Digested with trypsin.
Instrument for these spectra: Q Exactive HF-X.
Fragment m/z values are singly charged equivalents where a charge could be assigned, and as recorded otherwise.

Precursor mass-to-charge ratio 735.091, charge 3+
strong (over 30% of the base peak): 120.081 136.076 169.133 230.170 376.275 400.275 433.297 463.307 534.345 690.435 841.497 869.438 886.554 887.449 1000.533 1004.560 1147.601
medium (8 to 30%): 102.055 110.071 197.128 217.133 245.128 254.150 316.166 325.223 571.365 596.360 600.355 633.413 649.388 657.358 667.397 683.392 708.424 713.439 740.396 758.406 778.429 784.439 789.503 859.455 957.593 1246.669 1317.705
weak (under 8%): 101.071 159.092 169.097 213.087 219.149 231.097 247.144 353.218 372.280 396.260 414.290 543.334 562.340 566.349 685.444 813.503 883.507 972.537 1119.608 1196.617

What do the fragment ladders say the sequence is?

The precursor at m/z 735.091, charge 3+, has a neutral mass of 2202.251 Da.

Series: y; read from: C-terminus; start: water plus a proton (19.018):
y1 376.275: +357.257 = K(+229.16)
y2 463.307: +87.032 = S
y3 534.345: +71.038 = A
y4 633.413: +99.068 = V
y5 690.435: +57.022 = G
y6 789.503: +99.068 = V
y7 886.554: +97.051 = P
y8 957.593: +71.039 = A
How far from the last y ion to MH+? 1245.67 = a gap of unknown composition

b ions: N-terminus first, starting mass one proton (1.007):
b2 400.275: +399.268 = tentatively A + V, or G + L/I, after taking off the terminal +229.16, order unknown
b4 657.358: +257.083 = tentatively C(+57.02) + P, or E + Q, order unknown
b5 758.406: +101.048 = T
b6 887.449: +129.043 = E
b7 1000.533: +113.084 = L/I
b8 1147.601: +147.068 = F
b9 1246.669: +99.068 = V
b10 1317.705: +71.036 = A

These steps get as far as <399.268><257.083>TELFVAPVGVASK[TMT6plex], leaving the gaps open. L = Leu or Ile.

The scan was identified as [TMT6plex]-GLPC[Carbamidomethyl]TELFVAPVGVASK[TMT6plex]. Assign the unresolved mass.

Gap 399.268 -> [TMT6plex]-GL (399.268)
Gap 257.083 -> PC[Carbamidomethyl] (257.083)
Calculated mass 2202.249 Da; observed 2202.251 Da.

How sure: 99%
Ion assignments:
102.06 → imm E
120.08 → imm F
169.10 → internal AP
169.13 → internal PV-CO
197.13 → internal PV
213.09 → internal TE-H2O
219.15 → internal FV-CO
230.17 → whole tag
231.10 → internal TE
247.14 → internal FV
254.15 → internal PVG
353.22 → internal PVGV
372.28 → a2
376.28 → y1
400.28 → b2
463.31 → y2
534.35 → y3
633.41 → y4
657.36 → b4
690.44 → y5
740.40 → b5-H2O
758.41 → b5
789.50 → y6
859.46 → a6
869.44 → b6-H2O
886.55 → y7
887.45 → b6
957.59 → y8
972.54 → a7
1000.53 → b7
1119.61 → a8
1147.60 → b8
1246.67 → b9
1317.71 → b10